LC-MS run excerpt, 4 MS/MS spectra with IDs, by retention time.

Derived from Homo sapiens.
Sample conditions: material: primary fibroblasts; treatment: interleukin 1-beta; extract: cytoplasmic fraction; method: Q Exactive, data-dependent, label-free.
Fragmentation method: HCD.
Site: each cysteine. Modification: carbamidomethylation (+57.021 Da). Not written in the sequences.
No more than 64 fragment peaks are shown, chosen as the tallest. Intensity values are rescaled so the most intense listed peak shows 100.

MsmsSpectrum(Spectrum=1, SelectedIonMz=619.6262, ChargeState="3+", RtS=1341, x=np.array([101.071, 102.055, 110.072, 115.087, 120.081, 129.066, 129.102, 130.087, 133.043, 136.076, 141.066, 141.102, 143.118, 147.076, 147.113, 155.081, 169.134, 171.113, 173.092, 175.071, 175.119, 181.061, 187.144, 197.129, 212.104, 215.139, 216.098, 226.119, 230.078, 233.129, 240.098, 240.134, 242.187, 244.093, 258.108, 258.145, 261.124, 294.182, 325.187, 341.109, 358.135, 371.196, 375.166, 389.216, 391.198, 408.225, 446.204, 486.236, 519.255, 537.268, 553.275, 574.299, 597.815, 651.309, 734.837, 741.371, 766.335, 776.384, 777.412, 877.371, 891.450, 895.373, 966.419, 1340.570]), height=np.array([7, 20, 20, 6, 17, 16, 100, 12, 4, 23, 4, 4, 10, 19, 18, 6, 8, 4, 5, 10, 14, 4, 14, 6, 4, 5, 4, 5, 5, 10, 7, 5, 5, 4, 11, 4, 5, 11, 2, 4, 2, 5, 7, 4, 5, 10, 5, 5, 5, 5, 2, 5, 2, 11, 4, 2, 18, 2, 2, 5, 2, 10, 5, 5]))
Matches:
#1 SSTIKPYNAEDNENFK 0.99
Modified residues: none | Species: Homo sapiens
Marked peaks:
102.055,imm. E
120.081,imm. F
129.102,y1-H2O
130.087,y1-NH3
136.076,imm. Y
147.076,a2
147.113,y1
175.071,b2
258.108,b3-H2O
294.182,y2
358.135,int(NEN)
371.196,b4-H2O
375.166,int(PYN)
389.216,b7++
391.198,y3-NH3
408.225,y3
446.204,int(PYNA)
519.255,y4-H2O
537.268,y4
651.309,y5
734.837,y12++
766.335,y6
777.412,b7
877.371,y7-H2O
891.450,b8
895.373,y7
966.419,y8
1340.570,y11

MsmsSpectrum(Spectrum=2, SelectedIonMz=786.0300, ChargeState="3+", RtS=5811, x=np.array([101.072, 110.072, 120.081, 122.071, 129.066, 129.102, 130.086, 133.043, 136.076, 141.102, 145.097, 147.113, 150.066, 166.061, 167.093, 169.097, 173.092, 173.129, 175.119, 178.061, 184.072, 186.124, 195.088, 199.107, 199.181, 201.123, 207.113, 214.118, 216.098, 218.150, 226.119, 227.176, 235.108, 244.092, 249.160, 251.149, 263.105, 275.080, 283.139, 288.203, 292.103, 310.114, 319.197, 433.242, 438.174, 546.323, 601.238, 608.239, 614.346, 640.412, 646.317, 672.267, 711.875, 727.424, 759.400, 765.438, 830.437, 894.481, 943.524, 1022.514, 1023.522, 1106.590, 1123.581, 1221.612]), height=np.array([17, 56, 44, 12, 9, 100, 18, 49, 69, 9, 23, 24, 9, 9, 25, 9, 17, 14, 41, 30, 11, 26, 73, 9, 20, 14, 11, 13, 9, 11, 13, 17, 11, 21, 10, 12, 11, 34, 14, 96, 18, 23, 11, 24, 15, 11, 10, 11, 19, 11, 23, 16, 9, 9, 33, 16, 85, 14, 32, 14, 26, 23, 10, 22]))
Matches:
#1 GHDQYAYDGKDYIALNEDLR 0.85
#2 GHN[Deamidated]QYAYDGKDYIALNEDLR 0.05
Modified residues: none
Marked peaks (best match):
101.072,imm. Q
110.072,imm. H
136.076,imm. Y
167.093,a2
175.119,y1
186.124,int(GK)
195.088,b2
207.113,int(YA-CO)
216.098,int(DQ-CO)
235.108,int(YA)
244.092,int(DQ)
288.203,y2
292.103,b3-H2O
310.114,b3
438.174,b4
601.238,b5
646.317,y5
759.400,y6
830.437,y7
943.524,y8
1106.590,y9
1221.612,y10

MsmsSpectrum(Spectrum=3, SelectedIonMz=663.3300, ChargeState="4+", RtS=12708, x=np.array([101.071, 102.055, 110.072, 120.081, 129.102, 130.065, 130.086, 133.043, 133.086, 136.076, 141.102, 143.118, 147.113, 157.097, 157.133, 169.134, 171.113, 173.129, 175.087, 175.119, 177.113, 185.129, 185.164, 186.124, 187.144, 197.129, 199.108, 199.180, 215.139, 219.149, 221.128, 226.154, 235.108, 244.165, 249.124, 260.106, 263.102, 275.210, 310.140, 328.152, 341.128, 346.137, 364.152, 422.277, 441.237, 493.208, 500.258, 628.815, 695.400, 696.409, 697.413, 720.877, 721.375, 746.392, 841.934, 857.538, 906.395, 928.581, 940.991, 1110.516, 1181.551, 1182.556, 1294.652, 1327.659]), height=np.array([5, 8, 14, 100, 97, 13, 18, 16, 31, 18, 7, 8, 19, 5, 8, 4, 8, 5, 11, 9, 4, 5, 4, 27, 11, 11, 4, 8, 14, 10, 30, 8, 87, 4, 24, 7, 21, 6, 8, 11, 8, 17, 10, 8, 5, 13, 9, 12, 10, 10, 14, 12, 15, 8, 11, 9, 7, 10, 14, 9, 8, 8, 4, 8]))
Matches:
#1 DFTFVCPTEIIAFSDRAEEFKK 0.90
Modified residues: only the fixed ones | Species: Homo sapiens
Marked peaks:
102.055,imm. E
120.081,imm. F
129.102,y1-H2O
130.086,y1-NH3
133.043,imm. C(cam)
147.113,y1
235.108,a2
263.102,b2
275.210,y2
310.140,int(PTE-H2O)
328.152,int(PTE)
346.137,b3-H2O
364.152,b3
422.277,y3
441.237,int(PTEI)
493.208,b4-H2O
628.815,y10++
720.877,y12++
721.375,y12++ iso1
841.934,y14++
940.991,y16++
1327.659,y11

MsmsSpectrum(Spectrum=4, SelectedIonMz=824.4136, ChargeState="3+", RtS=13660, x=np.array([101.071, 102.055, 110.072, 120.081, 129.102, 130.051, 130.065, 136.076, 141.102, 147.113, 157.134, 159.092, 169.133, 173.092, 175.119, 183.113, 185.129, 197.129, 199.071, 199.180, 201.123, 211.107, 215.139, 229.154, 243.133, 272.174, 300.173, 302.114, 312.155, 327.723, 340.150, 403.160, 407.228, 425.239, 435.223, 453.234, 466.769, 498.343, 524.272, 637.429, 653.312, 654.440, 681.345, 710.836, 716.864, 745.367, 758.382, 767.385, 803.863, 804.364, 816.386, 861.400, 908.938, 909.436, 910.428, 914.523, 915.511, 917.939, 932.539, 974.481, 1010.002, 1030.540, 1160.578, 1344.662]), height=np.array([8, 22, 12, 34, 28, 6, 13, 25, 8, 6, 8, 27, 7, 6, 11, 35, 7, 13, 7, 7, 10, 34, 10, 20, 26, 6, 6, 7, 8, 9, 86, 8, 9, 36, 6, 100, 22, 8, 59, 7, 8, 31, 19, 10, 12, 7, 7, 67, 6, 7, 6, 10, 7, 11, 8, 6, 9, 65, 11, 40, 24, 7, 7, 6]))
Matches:
#1 [Gln->pyro-Glu]-QVELALWDTAGQEDYDRLRPL 0.99
Modified residues: cyclisation to pyroglutamate on the N-terminus
Marked peaks:
101.071,imm. Q
102.055,imm. E
136.076,imm. Y
157.134,int(LA-CO)
159.092,imm. W
173.092,int(TA)
183.113,a2
185.129,int(LA)
211.107,b2
215.139,int(EL-CO)
229.154,y2
243.133,int(EL)
272.174,int(LW-CO)
300.173,int(LW)
302.114,int(WD)
312.155,a3
327.723,y5++
340.150,b3
403.160,int(WDT)
425.239,a4
435.223,b4-H2O
453.234,b4
466.769,y7++
498.343,y4
524.272,b5
654.440,y5
681.345,y11++
716.864,y12++
758.382,y13-H2O++
767.385,y13++
816.386,y14-NH3++
908.938,y15-H2O++
909.436,y15-H2O++ iso1
914.523,y7-H2O
915.511,y7-NH3
917.939,y15++
932.539,y7
974.481,y16++
1010.002,y17++
1030.540,y8-NH3
1344.662,y11-NH3